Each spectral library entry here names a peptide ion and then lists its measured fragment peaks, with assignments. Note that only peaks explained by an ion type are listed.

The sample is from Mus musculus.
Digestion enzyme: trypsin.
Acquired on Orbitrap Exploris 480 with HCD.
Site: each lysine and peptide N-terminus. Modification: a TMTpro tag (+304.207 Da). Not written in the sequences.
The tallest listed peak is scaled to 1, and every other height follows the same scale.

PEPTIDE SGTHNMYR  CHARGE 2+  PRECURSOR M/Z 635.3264
158.093  0.10 (y1-NH3)
175.120  0.60 (y1)
305.216  0.42 (tag ion)
338.185  0.16 (y2)
344.194  0.29 (b4^2)
392.249  0.09 (b1)
401.216  1.00 (b5^2)
466.736  0.17 (b6^2)
469.225  0.09 (y3)
548.269  0.10 (b7^2)
550.320  0.21 (b3)
566.242  0.13 (y4-NH3)
583.268  0.22 (y4)
687.381  0.13 (b4)
703.303  0.09 (y5-NH3)
720.328  0.15 (y5)
801.423  0.13 (b5)
878.398  0.18 (y7)
932.469  0.10 (b6)
Match probability: 99%